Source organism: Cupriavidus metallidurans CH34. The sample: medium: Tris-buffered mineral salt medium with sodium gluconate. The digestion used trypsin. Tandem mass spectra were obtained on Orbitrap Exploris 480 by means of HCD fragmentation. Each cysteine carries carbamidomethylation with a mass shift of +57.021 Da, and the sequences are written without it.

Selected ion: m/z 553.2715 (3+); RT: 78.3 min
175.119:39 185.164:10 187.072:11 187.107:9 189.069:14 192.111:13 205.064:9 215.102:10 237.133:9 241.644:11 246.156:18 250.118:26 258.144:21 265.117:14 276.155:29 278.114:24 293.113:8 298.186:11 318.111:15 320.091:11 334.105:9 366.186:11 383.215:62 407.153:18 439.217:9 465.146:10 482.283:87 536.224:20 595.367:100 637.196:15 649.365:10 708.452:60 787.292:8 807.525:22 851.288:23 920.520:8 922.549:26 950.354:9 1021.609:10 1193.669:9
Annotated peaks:
175.119,y_1
246.156,y_2
383.215,y_3
192.111,y_3(2+)
482.283,y_4
241.644,y_4(2+)
595.367,y_5
298.186,y_5(2+)
708.452,y_6
807.525,y_7
922.549,y_8
1021.609,y_9
1193.669,y_11
205.064,b_2
334.105,b_3
465.146,b_4
637.196,b_6
851.288,b_8
950.354,b_9
366.186,y_3-NH3
787.292,b_8-CH4SO
187.072,int GE
187.107,int DV-CO
189.069,int MG
215.102,int DV
237.133,int VH
318.111,int GEM
Match: M[Oxidation]GEMGDVDVLLVHAR
Conf.: fair
Other contenders: MGEM[Oxidation]GDVDVLLVHAR [speculative]
The peaks do not settle the modification site.
Protein: ABC-type tungstate transport system, permease component (Rmet_0895, Q1LPZ5) | Taxon: Cupriavidus metallidurans | Measured neutral mass: 1656.793 Da